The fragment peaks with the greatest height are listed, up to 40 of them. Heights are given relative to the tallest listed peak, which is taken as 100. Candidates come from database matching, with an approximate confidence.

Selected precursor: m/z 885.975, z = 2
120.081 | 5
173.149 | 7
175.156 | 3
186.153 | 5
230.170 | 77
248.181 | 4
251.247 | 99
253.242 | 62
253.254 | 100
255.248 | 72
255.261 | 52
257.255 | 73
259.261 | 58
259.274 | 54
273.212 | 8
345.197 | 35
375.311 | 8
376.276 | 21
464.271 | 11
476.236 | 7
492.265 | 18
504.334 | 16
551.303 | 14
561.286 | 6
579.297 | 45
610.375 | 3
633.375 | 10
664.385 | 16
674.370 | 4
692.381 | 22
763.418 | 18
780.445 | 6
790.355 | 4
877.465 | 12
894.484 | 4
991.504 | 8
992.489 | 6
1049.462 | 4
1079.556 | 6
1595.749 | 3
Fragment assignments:
120.081,immonium F
230.170,whole tag
345.197,b1
376.276,y1
464.271,a2
492.265,b2
504.334,y2
551.303,a3
561.286,b3-H2O
579.297,b3
633.375,y3
664.385,a4
674.370,b4-H2O
692.381,b4
763.418,b5
780.445,y4
877.465,b6
894.484,y5
991.504,b7
Peptide call: [+229.1629]-DFSIANNFEQK[+229.1629]
Match confidence: 0.99
Could also be: none in contention
Monoisotopic mass: 1769.9354 Da; Backbone bonds with an ion: 10 of 10

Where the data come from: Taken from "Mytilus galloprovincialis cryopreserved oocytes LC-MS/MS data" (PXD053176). Organism: Mytilus galloprovincialis. Recorded for this sample: material: oocytes; multiplexed conditions: seawater control, DMSO 1.5 M, ethylene glycol 1.5 M, each cryoprotectant with flash freezing or monitored slow freezing; fraction: 5. Proteins were cut into peptides with trypsin. These spectra were measured on LTQ Orbitrap Elite.